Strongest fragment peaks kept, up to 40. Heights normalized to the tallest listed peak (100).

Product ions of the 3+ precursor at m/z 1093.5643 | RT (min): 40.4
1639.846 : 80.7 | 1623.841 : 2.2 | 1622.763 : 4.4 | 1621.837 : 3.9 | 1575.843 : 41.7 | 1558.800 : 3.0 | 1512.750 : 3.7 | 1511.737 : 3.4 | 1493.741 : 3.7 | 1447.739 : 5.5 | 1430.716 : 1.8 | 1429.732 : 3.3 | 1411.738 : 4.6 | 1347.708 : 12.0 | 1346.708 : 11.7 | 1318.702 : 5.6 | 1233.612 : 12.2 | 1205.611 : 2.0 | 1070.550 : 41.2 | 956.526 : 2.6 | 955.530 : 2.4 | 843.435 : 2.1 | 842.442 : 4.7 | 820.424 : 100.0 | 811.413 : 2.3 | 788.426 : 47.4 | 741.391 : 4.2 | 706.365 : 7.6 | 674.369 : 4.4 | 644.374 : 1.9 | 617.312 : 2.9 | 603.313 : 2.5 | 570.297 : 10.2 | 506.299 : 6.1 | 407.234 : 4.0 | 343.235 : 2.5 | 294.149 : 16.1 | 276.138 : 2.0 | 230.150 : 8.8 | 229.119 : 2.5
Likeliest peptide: [Acetyl]-SQPHTKPSVFVM[Oxidation]KNGTNVAC[Propionamide]LVKEFYPK - tentative, 40%
Observed mass: 3277.671 Da
Labelled peaks:
- y3, 407.234
- y12(2+), 741.391
- b14, 1639.846
- b14(2+), 820.424
- b11-NH3, 1233.612
- b11-NH3(2+), 617.312
- b14-H2O, 1621.837
- b14-H2O(2+), 811.413
- internal TK, 230.150
- internal M[Oxidation]K, 276.138

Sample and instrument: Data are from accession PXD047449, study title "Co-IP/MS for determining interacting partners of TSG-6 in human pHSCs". The biological source of the sample is Homo sapiens. The sample: material: primary hepatic stellate cells; treatment: vehicle (PBS); time: 2 h; extract: anti-His tag co-immunoprecipitation. The proteins had been digested by trypsin. Acquired on Orbitrap Fusion with HCD.